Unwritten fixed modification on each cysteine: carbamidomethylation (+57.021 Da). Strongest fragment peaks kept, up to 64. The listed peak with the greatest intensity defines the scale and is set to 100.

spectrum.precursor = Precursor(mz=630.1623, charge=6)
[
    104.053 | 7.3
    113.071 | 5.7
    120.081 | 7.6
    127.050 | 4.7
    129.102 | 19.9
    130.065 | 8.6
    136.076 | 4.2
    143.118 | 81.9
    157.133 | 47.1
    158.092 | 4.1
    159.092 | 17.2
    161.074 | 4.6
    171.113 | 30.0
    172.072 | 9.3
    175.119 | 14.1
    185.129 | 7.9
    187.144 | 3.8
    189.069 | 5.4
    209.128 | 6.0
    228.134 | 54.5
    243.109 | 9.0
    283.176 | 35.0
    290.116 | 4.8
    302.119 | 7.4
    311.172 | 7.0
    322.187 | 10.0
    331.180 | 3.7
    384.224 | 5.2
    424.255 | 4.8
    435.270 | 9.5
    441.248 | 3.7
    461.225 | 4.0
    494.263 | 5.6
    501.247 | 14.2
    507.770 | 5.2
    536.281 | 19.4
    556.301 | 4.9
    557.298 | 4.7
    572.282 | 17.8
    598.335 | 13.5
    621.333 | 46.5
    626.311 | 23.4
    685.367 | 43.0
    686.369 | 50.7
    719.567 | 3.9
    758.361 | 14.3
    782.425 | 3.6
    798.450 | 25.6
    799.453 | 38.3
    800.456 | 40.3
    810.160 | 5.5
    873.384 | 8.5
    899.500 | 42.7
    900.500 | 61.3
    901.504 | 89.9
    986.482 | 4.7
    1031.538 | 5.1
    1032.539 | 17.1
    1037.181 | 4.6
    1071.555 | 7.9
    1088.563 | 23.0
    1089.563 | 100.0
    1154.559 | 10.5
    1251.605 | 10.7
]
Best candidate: AIGNALKSWNETFHARLASLSEKPPAIDWAYYR
Estimated confidence: 90%
Mods: none; Formula: C174H259N47O48; Calculated mass: 3774.9271 Da; Error: +0.8 ppm; Intensity explained: 17%; Backbone bonds with an ion: 9 of 32; Neutral mass: 3774.930 Da; Order not fixed by the main ion series: A1-I2, G3-K23, P25-A26
Assignments: 157.133 a2, 626.311 y10^2, 572.282 y4, 159.092 W immonium, 758.361 y5, 501.247 y3, 175.119 y1, 1251.605 y10, 1154.559 y9, 873.384 y6, 185.129 b2, 120.081 F immonium, 986.482 y7, 136.076 Y immonium, 158.092 y1-NH3
Apparently also in the isolation window: GLGMTLSYLFR [z=2] - 171.113 b2, 228.134 b3, 322.187 y2, 435.270 y3, 598.335 y4, 685.367 y5, 798.450 y6, 899.500 y7

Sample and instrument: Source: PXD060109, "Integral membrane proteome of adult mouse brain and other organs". In terms of species, the sample is from Mus musculus. Label-free quantitative proteomics of integral membrane fractions from brain and other organs of adult wild-type mice, used to compare the abundance of calcium transport systems (PMCA, NCX, SERCA) across tissues. There is one run per tissue. The sample: genotype: wild type; material: heart; extract: integral membrane fraction (carbonate-extracted); time: adult. Enzyme used for proteolysis: trypsin.